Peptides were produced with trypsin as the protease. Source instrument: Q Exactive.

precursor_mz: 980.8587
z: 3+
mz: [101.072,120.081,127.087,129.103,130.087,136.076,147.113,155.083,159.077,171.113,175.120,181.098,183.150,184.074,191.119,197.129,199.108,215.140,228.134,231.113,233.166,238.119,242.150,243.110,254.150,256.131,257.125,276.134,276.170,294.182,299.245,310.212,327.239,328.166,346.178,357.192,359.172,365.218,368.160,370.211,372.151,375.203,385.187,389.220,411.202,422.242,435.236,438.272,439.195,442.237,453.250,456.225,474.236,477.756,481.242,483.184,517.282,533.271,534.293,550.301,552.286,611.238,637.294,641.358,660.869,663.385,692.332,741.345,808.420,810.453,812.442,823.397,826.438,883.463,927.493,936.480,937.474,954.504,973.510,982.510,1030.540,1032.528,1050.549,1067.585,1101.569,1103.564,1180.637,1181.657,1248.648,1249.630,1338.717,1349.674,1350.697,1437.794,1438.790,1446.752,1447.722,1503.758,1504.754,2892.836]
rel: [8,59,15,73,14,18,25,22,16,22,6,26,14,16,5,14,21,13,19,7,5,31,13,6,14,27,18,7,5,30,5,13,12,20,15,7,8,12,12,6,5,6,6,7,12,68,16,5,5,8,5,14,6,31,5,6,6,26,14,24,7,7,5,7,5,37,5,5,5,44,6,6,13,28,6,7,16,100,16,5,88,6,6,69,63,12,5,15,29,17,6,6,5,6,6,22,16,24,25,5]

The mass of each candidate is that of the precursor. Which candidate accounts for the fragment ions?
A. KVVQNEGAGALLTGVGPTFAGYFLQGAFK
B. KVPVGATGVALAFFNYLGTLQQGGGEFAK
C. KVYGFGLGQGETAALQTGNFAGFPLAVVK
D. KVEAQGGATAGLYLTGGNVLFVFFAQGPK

Answer: A

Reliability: 99%
Annotation: 101.07 immonium Q, 120.08 immonium F, 127.09 internal-GP-CO, 129.10 y1-H2O, 130.09 y1-NH3, 136.08 immonium Y, 147.11 y1, 155.08 internal-GP, 159.08 internal-TG, 171.11 internal-PT-CO, 181.10 internal-PT-H2O, 197.13 internal-LT-H2O, 199.11 internal-PT, 215.14 internal-LT, 228.13 internal-VQ, 238.12 internal-GPT-H2O, 242.15 internal-LQ, 243.11 internal-QN, 254.15 internal-VGP, 256.13 internal-GPT, 257.13 internal-QGA, 276.13 internal-FAG, 276.17 b5-H2O^2, 294.18 y2, 299.25 a3, 310.21 b3-NH3, 327.24 b3, 328.17 internal-PTF-H2O, 346.18 internal-PTF, 365.22 y3, 368.16 internal-GYF, 370.21 internal-LQGA, 372.15 internal-QNE, 389.22 internal-FLQ, 422.24 y4, 438.27 b4-NH3, 439.20 internal-FAGY, 442.24 b9^2, 474.24 internal-PTFAG, 477.76 b10^2, 481.24 internal-GYFL, 533.27 y5-NH3, 534.29 b11^2, 550.30 y5, 552.29 internal-YFLQ, 637.29 internal-PTFAGY, 641.36 b13^2, 660.87 b14-H2O^2, 663.39 y6, 808.42 b8-H2O, 810.45 y7, 826.44 b8, 883.46 b9, 936.48 b10-H2O, 937.47 b10-NH3, 954.50 b10, 973.51 y8, 1030.54 y9, 1050.55 b11-NH3, 1067.59 b11, 1101.57 y10, 1248.65 y11, 1338.72 b14, 1349.67 y12, 1437.79 b15, 1438.79 b15 iso1, 1446.75 y13, 1503.76 y14, 1504.75 y14 iso1